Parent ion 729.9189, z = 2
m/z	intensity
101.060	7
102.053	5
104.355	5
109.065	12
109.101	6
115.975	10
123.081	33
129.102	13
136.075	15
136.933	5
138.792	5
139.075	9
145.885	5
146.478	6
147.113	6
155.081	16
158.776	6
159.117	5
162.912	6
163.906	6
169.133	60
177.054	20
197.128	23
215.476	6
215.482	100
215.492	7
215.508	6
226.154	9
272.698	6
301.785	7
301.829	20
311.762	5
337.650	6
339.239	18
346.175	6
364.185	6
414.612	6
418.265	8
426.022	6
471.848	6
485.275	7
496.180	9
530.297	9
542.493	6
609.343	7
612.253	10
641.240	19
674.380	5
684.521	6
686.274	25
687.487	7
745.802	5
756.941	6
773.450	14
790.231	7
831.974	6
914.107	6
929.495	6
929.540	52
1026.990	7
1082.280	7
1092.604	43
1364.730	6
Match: LGPVYGVVANAGITK
Probability correct: 90%
Modifications: none
Calculated monoisotopic mass: 1457.8242 Da
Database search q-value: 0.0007
From protein: Acetoacetyl-CoA reductase (phaB, P73826)
Location: 73-87
Neutral mass: 1457.823 Da
Matched peaks: y1-H2O = 129.102 | imm Y = 136.075 | y1 = 147.113 | y4 = 418.265 | b5 = 530.297 | y7 = 674.380 | y8 = 773.450 | y10 = 929.540 | y11 = 1092.604

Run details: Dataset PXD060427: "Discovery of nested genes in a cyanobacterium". Species sampled: Synechocystis sp. PCC 6803. Digestion of the proteins employed trypsin. The peptides were measured on Q Exactive HF. The peak lists were processed by MaxQuant, which moves fragments of known charge to their 1+ m/z.